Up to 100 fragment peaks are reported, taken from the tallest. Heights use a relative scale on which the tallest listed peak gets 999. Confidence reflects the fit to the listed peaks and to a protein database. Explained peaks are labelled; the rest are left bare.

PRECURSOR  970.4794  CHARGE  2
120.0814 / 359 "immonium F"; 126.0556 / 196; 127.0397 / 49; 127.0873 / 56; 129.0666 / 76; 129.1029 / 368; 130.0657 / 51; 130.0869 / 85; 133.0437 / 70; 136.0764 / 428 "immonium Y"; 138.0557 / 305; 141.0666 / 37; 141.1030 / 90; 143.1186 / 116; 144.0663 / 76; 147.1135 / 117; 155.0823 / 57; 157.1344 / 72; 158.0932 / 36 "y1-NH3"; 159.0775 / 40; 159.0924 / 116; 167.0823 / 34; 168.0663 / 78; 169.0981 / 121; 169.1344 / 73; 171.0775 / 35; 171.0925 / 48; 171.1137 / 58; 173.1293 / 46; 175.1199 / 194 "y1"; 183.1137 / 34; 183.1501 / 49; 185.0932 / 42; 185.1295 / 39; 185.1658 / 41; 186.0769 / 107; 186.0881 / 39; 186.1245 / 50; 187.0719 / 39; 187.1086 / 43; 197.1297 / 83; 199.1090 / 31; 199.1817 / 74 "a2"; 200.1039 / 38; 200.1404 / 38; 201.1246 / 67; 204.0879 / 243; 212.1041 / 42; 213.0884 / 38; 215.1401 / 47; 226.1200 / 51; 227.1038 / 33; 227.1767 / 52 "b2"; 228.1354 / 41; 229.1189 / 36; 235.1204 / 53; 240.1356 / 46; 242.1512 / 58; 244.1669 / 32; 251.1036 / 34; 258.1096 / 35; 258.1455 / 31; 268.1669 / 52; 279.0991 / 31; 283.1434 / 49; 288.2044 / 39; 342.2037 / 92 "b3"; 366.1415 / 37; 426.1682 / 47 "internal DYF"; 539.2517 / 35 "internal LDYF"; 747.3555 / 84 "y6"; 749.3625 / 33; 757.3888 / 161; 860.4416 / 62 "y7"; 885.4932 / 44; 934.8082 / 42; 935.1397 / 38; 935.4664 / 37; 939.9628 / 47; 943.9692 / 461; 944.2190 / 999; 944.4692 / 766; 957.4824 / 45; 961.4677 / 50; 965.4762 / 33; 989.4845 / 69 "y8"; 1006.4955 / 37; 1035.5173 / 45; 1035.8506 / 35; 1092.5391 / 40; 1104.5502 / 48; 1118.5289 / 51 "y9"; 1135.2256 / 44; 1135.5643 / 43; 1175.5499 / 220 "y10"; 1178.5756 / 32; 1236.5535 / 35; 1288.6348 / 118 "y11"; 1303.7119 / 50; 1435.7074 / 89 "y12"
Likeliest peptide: LLDYFLGEEIGTHYNR
Estimated confidence: high
Mods: none
Chemical formula: C89H130N22O27
Error: -1.7 ppm
Cleavages seen: 10 of 15
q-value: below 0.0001
Source protein: Metal transporter CNNM4 (A0A8R1WHP0)
Position in protein: 430-445
Order not shown by the fragments: G11-N15

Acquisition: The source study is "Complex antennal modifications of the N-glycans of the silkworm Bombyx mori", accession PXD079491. Organism: Bombyx mori. The study characterises the N-glycome and N-glycoproteome of the silkworm Bombyx mori larvae and pupae, including virus-susceptible and virus-resistant strains, and finds glucuronylated and phosphorylcholine-modified glycans. The deposited run is a HILIC-enriched tryptic glycopeptide sample used to identify which proteins carry these glycans. The sample: extract: HILIC glycopeptide enrichment, trypsin in-solution digest. The peptides result from digestion with trypsin. For these measurements the instrument was Q Exactive HF and fragmentation was done by HCD.